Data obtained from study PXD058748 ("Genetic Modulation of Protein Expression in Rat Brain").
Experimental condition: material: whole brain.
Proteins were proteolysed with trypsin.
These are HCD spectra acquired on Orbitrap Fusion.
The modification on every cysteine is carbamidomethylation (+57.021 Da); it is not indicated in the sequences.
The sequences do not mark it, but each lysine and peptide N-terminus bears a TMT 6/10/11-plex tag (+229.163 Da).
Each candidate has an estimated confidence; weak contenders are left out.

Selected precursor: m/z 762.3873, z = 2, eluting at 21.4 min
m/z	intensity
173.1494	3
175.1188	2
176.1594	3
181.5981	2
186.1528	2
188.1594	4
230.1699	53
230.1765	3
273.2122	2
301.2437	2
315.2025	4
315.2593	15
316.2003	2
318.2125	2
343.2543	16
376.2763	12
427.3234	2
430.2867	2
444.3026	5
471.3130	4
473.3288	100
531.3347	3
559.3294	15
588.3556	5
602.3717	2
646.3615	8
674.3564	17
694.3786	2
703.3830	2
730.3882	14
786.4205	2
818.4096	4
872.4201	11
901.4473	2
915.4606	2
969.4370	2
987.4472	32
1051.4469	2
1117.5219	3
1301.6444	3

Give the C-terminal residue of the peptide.
Lysine (K)

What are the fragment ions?
230.1699  intact tag
315.2593  a1
343.2543  b1
376.2763  y1
444.3026  b2
473.3288  y2
531.3347  a3
559.3294  b3
588.3556  y3
646.3615  a4
674.3564  b4
703.3830  y4
730.3882  prec-CH4SO++
786.4205  y5-CH4SO
872.4201  b6-CH4SO
901.4473  y6-CH4SO
987.4472  b7-CH4SO
1051.4469  b7
1117.5219  y8-CH4SO

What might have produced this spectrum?
ITDDM[+15.9949]DDPK [99%]

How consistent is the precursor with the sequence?
The theoretical value, m/z 762.3868, yields a relative error of +0.6 ppm.

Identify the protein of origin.
Protein IMPACT (Impact, Q5GFD9), residues 41 to 49.

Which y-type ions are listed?
y1, y2, y3 and y4.